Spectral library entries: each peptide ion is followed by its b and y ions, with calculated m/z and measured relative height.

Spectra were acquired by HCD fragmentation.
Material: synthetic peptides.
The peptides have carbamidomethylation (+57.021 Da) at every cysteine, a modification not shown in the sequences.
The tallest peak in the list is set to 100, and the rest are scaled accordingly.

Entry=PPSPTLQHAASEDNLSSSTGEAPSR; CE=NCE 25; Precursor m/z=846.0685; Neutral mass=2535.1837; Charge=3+
175.119 <4> y1
195.113 <3> b2
262.151 <2> y2
282.145 <10> b3
359.204 <29> y3
429.727 <27> b8(2+)
430.241 <36> y4
465.246 <35> b9(2+)
480.245 <2> b5
489.728 <1> y10(2+)
500.764 <33> b10(2+)
544.280 <12> b11(2+)
546.270 <1> y11(2+)
559.283 <5> y5
593.329 <5> b6
603.291 <1> y12(2+)
608.801 <19> b12(2+)
616.305 <31> y6
666.315 <41> b13(2+)
717.353 <27> y7
721.388 <15> b7
723.336 <86> b14(2+)
725.326 <2> y14(2+)
779.878 <82> b15(2+)
804.385 <32> y8
823.394 <32> b16(2+)
866.910 <9> b17(2+)
891.417 <52> y9
908.409 <7> y18(2+)
910.427 <4> b18(2+)
929.484 <6> b9
960.950 <4> b19(2+)
972.438 <2> y19(2+)
978.449 <100> y10
989.461 <2> b20(2+)
1000.521 <9> b10
1053.982 <10> b21(2+)
1087.553 <2> b11
1089.501 <10> b22(2+)
1091.533 <15> y11
1128.030 <4> y22(2+)
1171.546 <5> y23(2+)
1205.576 <12> y12
1216.596 <2> b12
1220.073 <7> y24(2+)
1320.603 <10> y13
1331.623 <3> b13
1445.666 <2> b14
1449.645 <4> y14
1536.677 <8> y15
1607.714 <6> y16
1678.751 <2> y17

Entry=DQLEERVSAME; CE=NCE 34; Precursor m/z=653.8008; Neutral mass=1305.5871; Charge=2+
148.060 <100> y1
244.093 <76> b2
279.101 <31> y2
350.138 <2> y3
357.177 <11> b3
386.185 <2> b6(2+)
479.235 <4> b8(2+)
486.219 <4> b4
514.754 <7> b9(2+)
692.340 <10> y6
771.363 <9> b6
821.382 <23> y7
870.432 <3> b7
950.425 <34> y8
957.464 <9> b8
1028.501 <29> b9
1063.509 <40> y9
1159.541 <7> b10

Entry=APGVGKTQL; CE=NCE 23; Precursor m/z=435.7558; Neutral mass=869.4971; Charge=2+
132.102 <2> y1
169.097 <10> b2
226.119 <3> b3
260.160 <1> y2
323.200 <1> y6(2+)
325.187 <6> b4
351.711 <1> y7(2+)
361.208 <1> y3
370.208 <2> b8(2+)
382.208 <1> b5
400.237 <100> y8(2+)
489.303 <1> y4
510.303 <1> b6
546.325 <17> y5
611.351 <1> b7
645.393 <3> y6
702.414 <25> y7
739.410 <2> b8
799.467 <2> y8

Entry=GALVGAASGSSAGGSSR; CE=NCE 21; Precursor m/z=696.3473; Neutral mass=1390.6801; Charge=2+
242.150 <45> b3
341.218 <30> b4
398.240 <15> b5
469.277 <19> b6
540.314 <33> b7
575.776 <51> y14(2+)
621.295 <32> y7
632.318 <47> y15(2+)
765.349 <67> y9
852.381 <81> y10
923.418 <55> y11
994.455 <21> y12
1051.476 <100> y13

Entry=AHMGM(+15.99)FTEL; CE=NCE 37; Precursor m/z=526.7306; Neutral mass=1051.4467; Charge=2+
132.102 <91> y1
209.103 <100> b2
272.604 <15> b5(2+)
340.144 <42> b3
397.165 <56> b4
544.201 <85> b5
691.269 <27> b6
792.317 <6> b7

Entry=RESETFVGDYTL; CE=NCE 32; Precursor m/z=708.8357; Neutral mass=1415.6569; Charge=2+
132.102 <6> y1
233.150 <30> y2
286.151 <1> b2
373.183 <1> b3
375.674 <1> b6(2+)
396.213 <2> y3
425.209 <4> b7(2+)
453.719 <1> b8(2+)
502.226 <6> b4
511.233 <1> b9(2+)
511.240 <1> y4
568.261 <1> y5
603.273 <11> b5
643.288 <8> b11(2+)
667.330 <1> y6
750.342 <40> b6
849.410 <32> b7
906.432 <12> b8
1021.458 <100> b9
1184.522 <22> b10
1285.570 <4> b11

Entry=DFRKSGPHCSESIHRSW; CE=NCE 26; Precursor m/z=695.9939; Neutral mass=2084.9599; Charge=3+
448.230 <47> y3
463.236 <94> b8(2+)
543.251 <98> b9(2+)
581.259 <48> y9(2+)
585.289 <63> y4
586.767 <43> b10(2+)
651.288 <100> b11(2+)
694.804 <31> b12(2+)
751.346 <81> b13(2+)
785.405 <40> y6
1001.480 <54> y8

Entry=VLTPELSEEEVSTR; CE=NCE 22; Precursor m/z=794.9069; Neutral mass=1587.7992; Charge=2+
175.119 <5> y1
213.160 <22> b2
314.207 <16> b3
638.307 <100> y11(2+)
653.387 <7> b6
688.831 <73> y12(2+)
745.373 <7> y13(2+)
849.395 <4> y7
936.427 <14> y8
1049.511 <9> y9
1275.606 <38> y11
1376.654 <14> y12

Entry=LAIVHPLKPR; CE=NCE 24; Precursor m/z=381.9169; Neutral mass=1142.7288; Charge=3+
175.119 <8> y1
185.128 <23> b2
272.172 <4> y2
305.705 <10> y5(2+)
374.235 <33> y6(2+)
423.769 <20> y7(2+)
480.311 <85> y8(2+)
515.830 <100> y9(2+)
610.404 <31> y5
747.462 <3> y6

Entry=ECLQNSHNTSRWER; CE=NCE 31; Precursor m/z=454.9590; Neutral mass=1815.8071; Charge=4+
175.119 <17> y1
290.081 <5> b2
304.162 <2> y2
362.513 <14> y8(3+)
367.191 <2> y5(2+)
391.523 <14> y9(3+)
417.714 <8> y6(2+)
429.538 <19> y10(3+)
472.224 <10> y11(3+)
474.736 <40> y7(2+)
490.241 <6> y3
509.919 <24> y12(3+)
543.265 <33> y8(2+)
563.262 <3> y13(3+)
586.781 <36> y9(2+)
643.803 <100> y10(2+)
707.832 <34> y11(2+)
764.374 <3> y12(2+)